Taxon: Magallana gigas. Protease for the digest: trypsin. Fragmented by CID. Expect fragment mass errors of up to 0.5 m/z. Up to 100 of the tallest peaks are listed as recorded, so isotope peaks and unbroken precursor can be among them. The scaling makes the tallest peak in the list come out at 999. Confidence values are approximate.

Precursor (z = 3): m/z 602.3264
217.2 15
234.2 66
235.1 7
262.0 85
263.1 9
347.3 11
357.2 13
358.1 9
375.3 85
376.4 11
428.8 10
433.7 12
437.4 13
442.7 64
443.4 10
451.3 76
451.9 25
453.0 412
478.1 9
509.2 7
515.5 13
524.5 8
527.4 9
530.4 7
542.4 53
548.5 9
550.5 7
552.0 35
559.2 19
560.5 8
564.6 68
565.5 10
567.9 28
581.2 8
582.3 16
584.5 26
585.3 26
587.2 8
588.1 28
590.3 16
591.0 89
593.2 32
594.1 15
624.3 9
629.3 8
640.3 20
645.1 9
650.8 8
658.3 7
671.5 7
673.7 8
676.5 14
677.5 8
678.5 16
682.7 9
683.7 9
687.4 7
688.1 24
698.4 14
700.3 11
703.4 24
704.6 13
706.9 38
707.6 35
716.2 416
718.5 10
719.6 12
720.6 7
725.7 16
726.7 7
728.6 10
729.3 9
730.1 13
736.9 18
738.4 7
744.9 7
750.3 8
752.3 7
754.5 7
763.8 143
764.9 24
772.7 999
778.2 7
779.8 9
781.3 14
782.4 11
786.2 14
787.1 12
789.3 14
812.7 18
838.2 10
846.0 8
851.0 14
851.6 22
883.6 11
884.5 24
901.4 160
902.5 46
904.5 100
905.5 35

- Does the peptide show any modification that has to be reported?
  No reportable modification.

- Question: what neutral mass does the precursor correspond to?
  Evaluating 3 × (m/z − 1.00728) gives 1803.957 Da.

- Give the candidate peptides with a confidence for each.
  NFLGRDPTPEAFLISK
Posterior probability: 99%

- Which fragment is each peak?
  772.7 is y14 2+ | 716.2 is y13 2+ | 453.0 is y8 2+ | 901.4 is b8 | 763.8 is y14-NH3 2+ or y14-H2O 2+ | 904.5 is y8 | 591.0 is b11-H2O 2+ | 375.3 is b3 | 262.0 is b2 | 451.3 is b8 2+ | 234.2 is y2 | 902.5 is b8 isotope | 706.9 is y13-H2O 2+ | 905.5 is y8 isotope | 552.0 is y10 2+ | 703.4 is b6 | 704.6 is b6 isotope | 376.4 is b3 isotope

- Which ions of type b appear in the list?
  b2, b3, b6 and b8.